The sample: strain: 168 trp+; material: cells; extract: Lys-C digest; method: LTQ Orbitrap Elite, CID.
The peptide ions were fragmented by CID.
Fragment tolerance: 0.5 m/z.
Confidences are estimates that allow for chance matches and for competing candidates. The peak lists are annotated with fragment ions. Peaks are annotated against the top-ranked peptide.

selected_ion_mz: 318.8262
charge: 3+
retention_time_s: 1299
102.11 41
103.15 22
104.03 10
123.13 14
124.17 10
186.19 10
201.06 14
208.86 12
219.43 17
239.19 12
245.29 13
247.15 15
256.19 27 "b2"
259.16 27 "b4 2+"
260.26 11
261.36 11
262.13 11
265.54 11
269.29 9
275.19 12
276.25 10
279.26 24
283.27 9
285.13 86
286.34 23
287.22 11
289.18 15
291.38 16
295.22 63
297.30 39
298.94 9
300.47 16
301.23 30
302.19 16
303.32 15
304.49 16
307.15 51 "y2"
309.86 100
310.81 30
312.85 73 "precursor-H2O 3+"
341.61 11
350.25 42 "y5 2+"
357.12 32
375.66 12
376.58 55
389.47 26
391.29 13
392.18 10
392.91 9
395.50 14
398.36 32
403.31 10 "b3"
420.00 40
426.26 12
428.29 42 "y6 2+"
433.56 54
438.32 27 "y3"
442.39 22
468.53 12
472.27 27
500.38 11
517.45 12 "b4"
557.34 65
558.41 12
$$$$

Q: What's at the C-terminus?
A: Lysine, written K.

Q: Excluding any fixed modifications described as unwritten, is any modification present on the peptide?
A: Yes. Modification entry: carbamidomethylation on C6.

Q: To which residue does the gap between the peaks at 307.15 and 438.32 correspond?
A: The spacing of 131.17 matches methionine (M), whose residue mass is 131.04.

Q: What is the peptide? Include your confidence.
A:
#1 VRFNMC(cam)K [very high]